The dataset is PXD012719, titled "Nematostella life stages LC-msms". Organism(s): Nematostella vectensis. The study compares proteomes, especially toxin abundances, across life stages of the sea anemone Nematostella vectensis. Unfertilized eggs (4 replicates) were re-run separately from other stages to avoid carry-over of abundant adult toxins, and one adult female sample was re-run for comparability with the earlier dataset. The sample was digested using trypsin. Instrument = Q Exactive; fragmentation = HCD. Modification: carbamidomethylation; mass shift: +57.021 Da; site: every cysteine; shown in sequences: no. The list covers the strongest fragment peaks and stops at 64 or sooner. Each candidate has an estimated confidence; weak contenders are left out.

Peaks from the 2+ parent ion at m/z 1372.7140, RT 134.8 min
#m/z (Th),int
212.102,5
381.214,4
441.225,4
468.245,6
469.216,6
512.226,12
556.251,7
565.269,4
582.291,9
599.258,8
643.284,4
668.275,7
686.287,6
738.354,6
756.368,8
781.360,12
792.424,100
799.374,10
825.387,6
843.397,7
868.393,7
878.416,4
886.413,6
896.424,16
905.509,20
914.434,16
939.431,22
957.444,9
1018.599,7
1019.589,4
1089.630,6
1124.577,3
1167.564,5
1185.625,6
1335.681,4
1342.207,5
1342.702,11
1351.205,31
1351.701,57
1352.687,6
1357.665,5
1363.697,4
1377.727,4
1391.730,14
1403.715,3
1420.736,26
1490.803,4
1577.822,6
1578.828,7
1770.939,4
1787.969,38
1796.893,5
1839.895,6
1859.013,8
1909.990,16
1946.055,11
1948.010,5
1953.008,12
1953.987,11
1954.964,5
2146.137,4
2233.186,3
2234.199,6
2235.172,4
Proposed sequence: (+43.01)-PAYHSSLSAPLSVGNMALLPLNSSFK 0.90
Calculated mass: 2743.4003 Da; Precursor error: +4.8 ppm; Intensity explained: 59%; Bonds covered: 18 of 25; Species: Nematostella vectensis; Observed mass: 2743.413 Da
Labelled peaks: 212.102 (b2) | 381.214 (y3) | 468.245 (y4) | 512.226 (b4) | 565.269 (y5-17) | 582.291 (y5) | 599.258 (b5) | 668.275 (b6-18) | 686.287 (b6) | 781.360 (b7-18) | 792.424 (y7) | 799.374 (b7) | 868.393 (b8-18) | 886.413 (b8) | 905.509 (y8) | 939.431 (b9-18) | 957.444 (b9) | 1018.599 (y9) | 1089.630 (y10) | 1167.564 (b11) | 1185.625 (y23^2) | 1335.681 (b13-18) | 1363.697 (parent-18^2) | 1391.730 (y13) | 1490.803 (y14) | 1577.822 (y15) | 1578.828 (y15+i) | 1770.939 (y17-17) | 1787.969 (y17) | 1839.895 (b18) | 1859.013 (y18) | 1946.055 (y19) | 1953.008 (b19) | 2146.137 (y21) | 2233.186 (y22) | 2234.199 (y22+i)